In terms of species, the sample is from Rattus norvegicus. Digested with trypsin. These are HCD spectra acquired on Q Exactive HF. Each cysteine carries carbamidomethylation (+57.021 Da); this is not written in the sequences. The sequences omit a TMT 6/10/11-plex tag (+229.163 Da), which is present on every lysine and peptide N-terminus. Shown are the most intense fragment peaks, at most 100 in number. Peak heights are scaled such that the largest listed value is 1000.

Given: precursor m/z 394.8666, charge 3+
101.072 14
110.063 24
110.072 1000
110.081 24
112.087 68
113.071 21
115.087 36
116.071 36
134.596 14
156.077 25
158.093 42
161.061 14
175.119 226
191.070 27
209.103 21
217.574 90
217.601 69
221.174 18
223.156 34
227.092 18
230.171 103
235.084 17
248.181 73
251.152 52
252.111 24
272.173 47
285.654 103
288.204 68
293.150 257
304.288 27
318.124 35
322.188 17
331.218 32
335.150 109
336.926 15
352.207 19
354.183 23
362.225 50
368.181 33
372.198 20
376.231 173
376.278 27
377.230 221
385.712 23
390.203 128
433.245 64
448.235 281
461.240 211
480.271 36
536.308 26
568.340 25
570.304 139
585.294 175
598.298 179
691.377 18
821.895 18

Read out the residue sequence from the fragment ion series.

The precursor appears at m/z 394.8666 with charge 3+; its neutral mass is 1181.578 Da.

The y ladder begins at 19.018 (water plus a proton) and is read from the C-terminus:
y1 175.119: +156.101 = R
y2 335.150: +160.031 = C(+57.02)
y3 448.235: +113.085 = L/I
y4 585.294: +137.059 = H
Remainder from the last y ion to MH+: 597.29 = residues not identified by this step

Reading from the N-terminal end, the b series starts at a proton (1.007):
b1 390.203: +389.196 = C(+57.02) with the terminal +229.16
b2 461.240: +71.037 = A
b3 598.298: +137.058 = H

The matched peptide is CAHHLCR, calculated mass 1181.575 Da. Caveat: nothing in these steps tells L from I.

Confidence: secure, 99%
Marked peaks: immonium H at 110.072; y3+ at 448.235; y4++ at 293.150; y1+ at 175.119; b2+ at 461.240; b3+ at 598.298; y4+ at 585.294; a3+ at 570.304; b1+ at 390.203; y2+ at 335.150; whole tag at 230.171; immonium R-NH3 at 112.087; a2+ at 433.245; internal HL at 251.152; y1-NH3+ at 158.093; y2-NH3+ at 318.124; internal HL-CO at 223.156; b4++ at 368.181; internal AH at 209.103